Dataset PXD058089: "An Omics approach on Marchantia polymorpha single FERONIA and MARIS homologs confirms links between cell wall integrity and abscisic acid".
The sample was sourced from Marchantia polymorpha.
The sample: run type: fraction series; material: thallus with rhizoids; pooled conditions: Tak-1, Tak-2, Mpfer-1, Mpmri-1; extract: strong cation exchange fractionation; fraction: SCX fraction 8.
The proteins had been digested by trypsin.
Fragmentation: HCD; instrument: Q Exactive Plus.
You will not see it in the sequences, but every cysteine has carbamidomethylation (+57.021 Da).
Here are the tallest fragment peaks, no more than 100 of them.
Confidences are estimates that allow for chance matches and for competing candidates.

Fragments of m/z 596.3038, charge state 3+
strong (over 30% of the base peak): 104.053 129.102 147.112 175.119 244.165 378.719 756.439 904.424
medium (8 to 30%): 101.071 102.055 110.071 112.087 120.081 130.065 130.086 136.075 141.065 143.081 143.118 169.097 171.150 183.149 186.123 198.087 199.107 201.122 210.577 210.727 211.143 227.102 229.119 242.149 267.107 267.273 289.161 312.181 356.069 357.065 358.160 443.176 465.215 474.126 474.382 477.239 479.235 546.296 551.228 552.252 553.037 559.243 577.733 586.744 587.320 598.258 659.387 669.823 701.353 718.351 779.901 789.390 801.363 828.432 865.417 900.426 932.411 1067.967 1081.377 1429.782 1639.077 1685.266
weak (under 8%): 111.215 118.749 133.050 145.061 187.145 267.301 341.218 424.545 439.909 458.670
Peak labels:
y1	175.119
y2	289.161
y5	546.296
y6	659.387
y7	756.439
y7++	378.719
y13	1429.782
y14++	779.901
y15++	828.432
b8	932.411
internal PESE	443.176
E immonium	102.055
M immonium	104.053
R-NH3 immonium	112.087
Assignment: MPESETEKVPISAVNR (confidence 0.99)
Mods: none
Explained intensity: 26%
Cleavages seen: 9 of 15
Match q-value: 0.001
Protein match: Uncharacterized protein (Mp_7g09100, A0AAF6BXN2)
Position in protein: 367-382
Taxon: Marchantia polymorpha
Residues the ladder does not order: S4-K8, S12-V14